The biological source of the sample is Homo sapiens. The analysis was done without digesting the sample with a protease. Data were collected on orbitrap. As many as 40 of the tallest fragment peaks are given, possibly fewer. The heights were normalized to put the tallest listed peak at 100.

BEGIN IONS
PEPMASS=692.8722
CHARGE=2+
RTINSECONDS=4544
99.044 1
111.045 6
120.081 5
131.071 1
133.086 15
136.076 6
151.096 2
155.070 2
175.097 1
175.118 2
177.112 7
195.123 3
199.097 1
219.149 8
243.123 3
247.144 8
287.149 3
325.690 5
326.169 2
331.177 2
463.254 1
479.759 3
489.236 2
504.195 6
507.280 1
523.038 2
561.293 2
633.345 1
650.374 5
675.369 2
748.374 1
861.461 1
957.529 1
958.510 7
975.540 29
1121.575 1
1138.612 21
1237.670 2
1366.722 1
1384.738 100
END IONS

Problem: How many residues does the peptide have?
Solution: It contains 11 residues.

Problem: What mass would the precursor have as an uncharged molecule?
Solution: It is 1383.730 Da, since (m/z − 1.00728) × 2 gives that value.

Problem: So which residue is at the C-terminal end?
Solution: R, arginine.

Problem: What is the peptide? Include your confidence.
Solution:
* FVYPLDFARTR 99%

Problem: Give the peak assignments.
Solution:
mz,ion
1384.74,precursor
975.54,y8
219.15,a2
247.14,b2
958.51,y8-NH3
136.08,Imm-Y
325.69,y5 2+
650.37,y5
120.08,Imm-F
479.76,y8-NH3 2+
1237.67,y10
561.29,y9-NH3 2+
326.17,internal PLD
175.12,y1
489.24,internal YPLD
861.46,y7-NH3
748.37,y6-NH3
1121.58,y9-NH3
957.53,y8-H2O
633.35,y5-NH3

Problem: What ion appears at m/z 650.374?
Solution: m/z 650.374 is labelled y5, which refers to the last 5 residues (FARTR), charge 1+.